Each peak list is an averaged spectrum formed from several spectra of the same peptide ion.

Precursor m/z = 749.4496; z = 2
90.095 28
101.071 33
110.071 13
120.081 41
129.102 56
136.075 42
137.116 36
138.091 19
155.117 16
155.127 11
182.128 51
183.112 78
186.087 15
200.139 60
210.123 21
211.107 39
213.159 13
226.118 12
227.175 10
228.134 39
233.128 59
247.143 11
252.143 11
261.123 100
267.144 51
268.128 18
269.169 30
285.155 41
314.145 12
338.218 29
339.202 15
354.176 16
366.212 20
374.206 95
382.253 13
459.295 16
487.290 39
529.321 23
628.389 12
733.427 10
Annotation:
a1+	101.071
imm(F)	120.081
imm(Y)	136.075
y1-H2O+	137.116
y1+	155.127
a2+	200.139
b2-H2O+	210.123
b2-NH3+	211.107
int. IV	213.159
int. II	227.175
b2+	228.134
int. PY-CO	233.128
int. VF	247.143
y2-NH3+	252.143
int. PY	261.123
b3-H2O+	267.144
b3-NH3+	268.128
y2+	269.169
b3+	285.155
b4-H2O+	366.212
int. PYI	374.206
y3+	382.253
int. PYII	487.290
y4+	529.321
y5+	628.389
int. PYIIVF	733.427
Rank 1: QVGVPYIIVFLNK(+8.01) (prob. 0.99)
Mods: a heavy SILAC label on K13 | Chemical formula: C67[13C]6H116N14[15N]2O17 | Calculated monoisotopic mass: 1496.8846 Da | Residues whose order the peaks leave open: Q1-V2, V4-I8

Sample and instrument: Organism of origin: Escherichia coli. MS/MS fragmentation: HCD.